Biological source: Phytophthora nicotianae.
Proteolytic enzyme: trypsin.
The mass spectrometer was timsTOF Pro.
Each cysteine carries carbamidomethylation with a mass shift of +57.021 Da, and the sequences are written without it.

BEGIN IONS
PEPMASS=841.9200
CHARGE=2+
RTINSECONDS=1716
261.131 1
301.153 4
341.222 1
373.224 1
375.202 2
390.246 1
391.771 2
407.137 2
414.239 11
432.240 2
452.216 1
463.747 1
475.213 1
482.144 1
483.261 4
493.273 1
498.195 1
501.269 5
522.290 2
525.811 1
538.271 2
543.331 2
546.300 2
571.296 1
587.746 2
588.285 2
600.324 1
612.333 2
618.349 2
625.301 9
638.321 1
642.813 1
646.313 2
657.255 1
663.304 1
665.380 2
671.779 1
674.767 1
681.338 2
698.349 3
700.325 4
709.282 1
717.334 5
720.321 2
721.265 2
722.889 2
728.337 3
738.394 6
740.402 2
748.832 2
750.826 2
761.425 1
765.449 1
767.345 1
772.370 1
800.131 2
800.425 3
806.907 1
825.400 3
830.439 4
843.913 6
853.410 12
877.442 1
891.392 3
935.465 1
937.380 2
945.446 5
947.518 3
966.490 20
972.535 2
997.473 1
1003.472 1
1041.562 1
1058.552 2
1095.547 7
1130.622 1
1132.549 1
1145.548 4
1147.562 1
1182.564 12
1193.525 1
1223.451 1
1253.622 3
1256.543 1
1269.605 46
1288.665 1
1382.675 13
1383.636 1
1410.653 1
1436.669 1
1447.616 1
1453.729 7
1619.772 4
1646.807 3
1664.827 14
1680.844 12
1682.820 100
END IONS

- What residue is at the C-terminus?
  R, arginine.

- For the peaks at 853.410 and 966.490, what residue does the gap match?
  The spacing of 113.080 matches leucine or isoleucine (L/I), whose residue mass is 113.084.

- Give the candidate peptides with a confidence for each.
  TQAISSELDLSYAER
Estimated confidence: 99%

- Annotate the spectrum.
  1269.605: y11 | 966.490: y8 | 1382.675: y12 | 1182.564: y10 | 853.410: y7 | 414.239: b4 | 625.301: y5 | 1095.547: y9 | 1453.729: y13 | 738.394: y6 | 945.446: b9 | 501.269: b5 | 717.334: b7 | 301.153: b3 | 700.325: b7-17 | 830.439: b8 | 1145.548: b11 | 483.261: b5-18 | 1058.552: b10 | 538.271: y4 | 375.202: y3 | 1436.669: y13-17

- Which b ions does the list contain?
  b3, b4, b5, b7, b8, b9, b10 and b11.